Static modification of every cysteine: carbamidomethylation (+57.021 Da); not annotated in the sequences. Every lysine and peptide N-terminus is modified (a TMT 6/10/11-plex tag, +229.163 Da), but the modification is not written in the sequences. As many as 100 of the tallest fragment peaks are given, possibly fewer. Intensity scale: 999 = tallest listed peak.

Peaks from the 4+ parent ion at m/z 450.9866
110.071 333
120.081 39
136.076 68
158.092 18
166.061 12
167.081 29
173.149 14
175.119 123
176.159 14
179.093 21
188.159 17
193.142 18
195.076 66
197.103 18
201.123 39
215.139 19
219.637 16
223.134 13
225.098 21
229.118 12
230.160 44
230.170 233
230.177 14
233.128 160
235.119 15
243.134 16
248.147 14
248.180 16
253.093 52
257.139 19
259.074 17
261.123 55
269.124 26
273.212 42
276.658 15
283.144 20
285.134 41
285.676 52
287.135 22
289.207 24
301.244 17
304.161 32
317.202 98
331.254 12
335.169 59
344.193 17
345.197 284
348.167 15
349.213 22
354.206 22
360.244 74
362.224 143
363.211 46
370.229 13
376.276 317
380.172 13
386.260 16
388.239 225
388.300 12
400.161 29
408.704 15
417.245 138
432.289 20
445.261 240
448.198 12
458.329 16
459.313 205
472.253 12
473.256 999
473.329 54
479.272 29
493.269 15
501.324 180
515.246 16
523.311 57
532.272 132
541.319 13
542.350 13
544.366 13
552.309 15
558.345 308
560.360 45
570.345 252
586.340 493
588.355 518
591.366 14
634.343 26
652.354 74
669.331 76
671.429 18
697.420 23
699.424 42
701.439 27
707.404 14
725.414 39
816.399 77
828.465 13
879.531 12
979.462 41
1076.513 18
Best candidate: SALSHPYFHDLER
Certainty: firm
Next best: none
Theoretical neutral mass: 1799.9158 Da | Intensity explained: 41% | Peptide ends: one end was not made by the enzyme
Annotated peaks: 588.355 [b4], 110.071 [immonium H], 570.345 [b4-H2O], 230.170 [cleaved tag], 388.239 [b2], 501.324 [b3], 417.245 [y3], 532.272 [y4], 175.119 [y1], 317.202 [b1], 816.399 [y6], 669.331 [y5], 360.244 [a2], 136.076 [immonium Y], 335.169 [y5²⁺], 473.329 [a3], 363.211 [b5²⁺], 560.360 [a4], 979.462 [y7], 725.414 [b5], 120.081 [immonium F], 304.161 [y2], 400.161 [FHD internal], 289.207 [a1], 697.420 [a5], 354.206 [b5-H2O²⁺], 287.135 [y2-NH3], 1076.513 [y8], 158.092 [y1-NH3], 515.246 [y4-NH3], 408.704 [y6²⁺], 493.269 [b7²⁺], 707.404 [b5-H2O], 370.229 [b2-H2O], 448.198 [YFH internal]

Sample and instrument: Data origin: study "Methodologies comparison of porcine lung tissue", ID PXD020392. Sample organism: Sus scrofa domesticus. Conditions of this sample: material: lung tissue; tmt mix: control and hydrogen sulfide inhalation lung samples; fraction: fraction 4. Protease: trypsin. Which instrument and fragmentation? Orbitrap Fusion Lumos and HCD.